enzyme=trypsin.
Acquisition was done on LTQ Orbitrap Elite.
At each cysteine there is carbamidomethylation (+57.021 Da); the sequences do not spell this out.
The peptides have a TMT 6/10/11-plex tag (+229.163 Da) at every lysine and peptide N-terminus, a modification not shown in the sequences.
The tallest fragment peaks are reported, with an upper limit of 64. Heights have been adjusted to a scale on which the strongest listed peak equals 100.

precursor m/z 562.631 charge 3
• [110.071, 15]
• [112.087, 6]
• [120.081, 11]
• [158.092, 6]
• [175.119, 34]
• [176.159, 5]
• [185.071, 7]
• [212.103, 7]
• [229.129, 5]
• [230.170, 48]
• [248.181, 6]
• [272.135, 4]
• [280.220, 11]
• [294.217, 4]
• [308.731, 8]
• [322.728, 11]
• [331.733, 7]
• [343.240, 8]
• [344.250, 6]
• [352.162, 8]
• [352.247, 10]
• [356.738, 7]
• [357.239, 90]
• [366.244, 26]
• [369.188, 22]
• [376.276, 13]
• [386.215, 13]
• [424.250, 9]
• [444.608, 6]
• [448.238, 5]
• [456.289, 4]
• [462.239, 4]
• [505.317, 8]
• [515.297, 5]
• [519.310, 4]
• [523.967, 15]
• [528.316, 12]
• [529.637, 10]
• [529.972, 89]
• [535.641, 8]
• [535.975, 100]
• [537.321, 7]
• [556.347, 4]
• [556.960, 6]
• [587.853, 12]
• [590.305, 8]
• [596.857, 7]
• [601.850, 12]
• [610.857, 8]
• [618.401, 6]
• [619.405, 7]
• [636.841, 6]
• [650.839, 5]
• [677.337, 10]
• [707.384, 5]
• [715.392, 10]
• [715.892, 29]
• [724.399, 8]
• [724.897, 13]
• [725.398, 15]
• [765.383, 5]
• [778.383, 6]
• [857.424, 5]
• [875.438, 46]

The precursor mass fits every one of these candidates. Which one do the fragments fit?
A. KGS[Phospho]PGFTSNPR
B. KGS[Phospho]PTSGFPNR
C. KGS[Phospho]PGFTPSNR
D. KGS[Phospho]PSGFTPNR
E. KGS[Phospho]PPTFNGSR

B; KGS[Phospho]PTSGFPNR. How many b and y ions match? 7 for A, 9 for B, 5 for C, 7 for D and 5 for E.

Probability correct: 0.99
Marked peaks: Imm-R-NH3 = 112.087, Imm-F = 120.081, y1-NH3 = 158.092, y1 = 175.119, PN internal = 212.103, whole tag = 230.170, y2-NH3 = 272.135, b1++ = 294.217, b2++ = 322.728, b3-H3PO4++ = 357.239, y3-NH3 = 369.188, y3 = 386.215, b5-H3PO4++ = 456.289, b7-H3PO4++ = 528.316, precursor-H3PO4+++ = 529.972, precursor-NH3+++ = 556.960, y5 = 590.305, b8-H3PO4++ = 601.850, b8++ = 650.839, y6 = 677.337, y7 = 778.383, y8-H2O = 857.424, y8 = 875.438